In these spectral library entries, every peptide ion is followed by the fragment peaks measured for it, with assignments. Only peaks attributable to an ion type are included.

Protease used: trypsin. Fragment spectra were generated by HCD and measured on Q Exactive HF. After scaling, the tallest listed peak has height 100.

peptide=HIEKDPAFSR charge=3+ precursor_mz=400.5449
peak 84.045 21 (Imm-E-H2O)
peak 84.082 65 (Imm-K-NH3)
peak 86.097 100 (Imm-L/I)
peak 88.040 5 (Imm-D)
peak 102.056 16 (Imm-E)
peak 110.072 88 (Imm-H)
peak 112.088 5 (Imm-R-NH3)
peak 120.081 24 (Imm-F)
peak 141.102 12 (int. PA-CO)
peak 158.093 8 (y1-NH3)
peak 169.097 12 (int. PA)
peak 175.119 35 (y1)
peak 223.156 37 (a2)
peak 240.135 9 (int. EK-H2O)
peak 245.125 7 (y2-NH3)
peak 251.151 25 (b2)
peak 258.146 6 (int. EK)
peak 262.152 10 (y2)
peak 289.159 28 (y5²⁺)
peak 303.156 18 (b5-H2O²⁺)
peak 312.162 23 (b5²⁺)
peak 360.689 7 (b6²⁺)
peak 362.183 13 (b3-H2O)
peak 380.194 7 (b3)
peak 409.220 49 (y3)
peak 480.258 35 (y4)
peak 486.259 10 (int. IEKD)
peak 577.310 51 (y5)
peak 605.306 9 (b5-H2O)
Estimated confidence: 0.99

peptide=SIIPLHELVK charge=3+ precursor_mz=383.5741
peak 84.045 3 (Imm-E-H2O)
peak 84.082 18 (Imm-K-NH3)
peak 86.097 100 (Imm-L/I)
peak 110.072 17 (Imm-H)
peak 129.103 20 (y1-H2O)
peak 130.087 15 (y1-NH3)
peak 147.113 18 (y1)
peak 173.129 89 (a2)
peak 183.150 20 (int. IP-CO)
peak 201.124 19 (b2)
peak 211.144 9 (int. IP)
peak 246.181 4 (y2)
peak 251.151 2 (int. LH)
peak 267.109 4 (int. HE)
peak 313.188 7 (y5²⁺)
peak 348.203 2 (int. PLH)
peak 359.266 4 (y3)
peak 362.182 3 (int. LHE-H2O)
peak 369.730 3 (y6²⁺)
peak 380.192 5 (int. LHE)
peak 409.250 3 (y7-H2O²⁺)
peak 418.256 39 (y7²⁺)
peak 474.798 4 (y8²⁺)
peak 477.247 7 (int. PLHE)
peak 479.261 4 (int. HELV)
peak 488.308 5 (y4)
peak 493.278 3 (int. LHEL)
peak 590.331 10 (int. PLHEL)
peak 625.368 18 (y5)
peak 689.399 8 (int. PLHELV)
peak 738.452 10 (y6)
peak 835.505 10 (y7)
Estimated confidence: 0.99

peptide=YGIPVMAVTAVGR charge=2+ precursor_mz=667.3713
peak 129.103 17 (int. VG-CO)
peak 136.076 21 (Imm-Y)
peak 143.118 22 (int. GI-CO)
peak 157.098 2 (int. VG)
peak 169.134 63 (int. PV-CO)
peak 171.113 9 (int. GI)
peak 175.120 10 (y1)
peak 183.113 3 (int. VT-H2O)
peak 183.150 3 (int. IP-CO)
peak 193.098 3 (a2)
peak 197.129 53 (int. PV)
peak 201.124 5 (int. VT)
peak 203.086 3 (int. MA)
peak 211.145 3 (int. IP)
peak 221.093 28 (b2)
peak 228.135 3 (int. AVG)
peak 232.141 6 (y2)
peak 328.170 15 (int. PVM)
peak 331.209 4 (y3)
peak 334.176 4 (b3)
peak 399.207 15 (int. PVMA)
peak 402.247 7 (y4)
peak 498.276 5 (int. PVMAV)
peak 500.785 17 (y10²⁺)
peak 503.295 25 (y5)
peak 602.364 26 (y6)
peak 673.401 40 (y7)
peak 804.442 87 (y8)
peak 903.510 22 (y9)
peak 1000.563 100 (y10)
Estimated confidence: 0.99

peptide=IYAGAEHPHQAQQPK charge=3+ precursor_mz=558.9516
peak 129.103 32 (y1-H2O)
peak 130.087 7 (y1-NH3)
peak 136.076 100 (Imm-Y)
peak 147.113 11 (y1)
peak 226.155 6 (y2-H2O)
peak 235.119 11 (int. HP)
peak 244.166 56 (y2)
peak 249.160 77 (a2)
peak 277.155 21 (b2)
peak 354.214 6 (y3-H2O)
peak 355.198 8 (y3-NH3)
peak 395.169 5 (int. GAEH)
peak 418.722 4 (y7²⁺)
peak 467.249 7 (y8²⁺)
peak 535.779 10 (y9²⁺)
peak 562.274 6 (int. PHQAQ)
peak 571.321 6 (y5)
peak 664.330 22 (y12²⁺)
peak 690.332 15 (int. PHQAQQ)
peak 699.379 10 (y6)
peak 699.849 40 (y13²⁺)
peak 781.380 17 (y14²⁺)
peak 836.439 8 (y7)
peak 933.491 55 (y8)
Estimated confidence: 0.99

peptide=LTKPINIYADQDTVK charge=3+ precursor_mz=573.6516
peak 129.103 62 (y1-H2O)
peak 130.087 14 (y1-NH3)
peak 136.076 100 (Imm-Y)
peak 147.113 26 (y1)
peak 187.145 16 (a2)
peak 197.129 7 (b2-H2O)
peak 215.140 16 (b2)
peak 246.182 7 (y2)
peak 325.188 23 (int. PIN)
peak 325.698 6 (b6-NH3²⁺)
peak 347.230 11 (y3)
peak 438.272 12 (int. PINI)
peak 453.282 5 (int. KPIN)
peak 462.260 9 (y4)
peak 590.316 17 (y5)
peak 667.415 29 (b6)
peak 705.343 26 (y6)
peak 776.380 60 (y7)
peak 780.499 14 (b7)
peak 939.444 35 (y8)
peak 1166.574 5 (y10)
Estimated confidence: 0.99